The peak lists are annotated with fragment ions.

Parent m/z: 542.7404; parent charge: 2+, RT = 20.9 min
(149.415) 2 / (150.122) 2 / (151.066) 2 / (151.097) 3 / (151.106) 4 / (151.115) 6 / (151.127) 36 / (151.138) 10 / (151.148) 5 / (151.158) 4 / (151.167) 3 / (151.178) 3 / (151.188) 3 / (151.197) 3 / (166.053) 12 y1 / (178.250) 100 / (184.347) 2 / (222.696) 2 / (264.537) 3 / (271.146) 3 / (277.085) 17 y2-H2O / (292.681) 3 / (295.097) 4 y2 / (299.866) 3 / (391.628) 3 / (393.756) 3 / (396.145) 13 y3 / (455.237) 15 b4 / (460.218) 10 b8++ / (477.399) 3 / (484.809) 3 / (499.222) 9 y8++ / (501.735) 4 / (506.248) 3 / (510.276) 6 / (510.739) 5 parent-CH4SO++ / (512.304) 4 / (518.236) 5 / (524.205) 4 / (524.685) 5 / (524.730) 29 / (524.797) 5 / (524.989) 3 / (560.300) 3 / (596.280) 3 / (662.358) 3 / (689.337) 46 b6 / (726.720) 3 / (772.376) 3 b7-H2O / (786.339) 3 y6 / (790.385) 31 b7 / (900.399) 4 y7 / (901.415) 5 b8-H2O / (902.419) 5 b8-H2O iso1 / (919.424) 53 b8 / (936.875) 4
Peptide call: SPNRSFTEM(+15.99), probability 99%
PTMs: oxidation on M9
Monoisotopic mass: 1083.4655 Da
Species: Homo sapiens
Order taken from the database: S5-F6

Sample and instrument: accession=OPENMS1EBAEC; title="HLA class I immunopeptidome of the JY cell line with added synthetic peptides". The sample under study is from Homo sapiens. Conditions of this sample: strain: JY cell line. The peptides were not produced by a protease digestion step. The method of fragmentation was CID.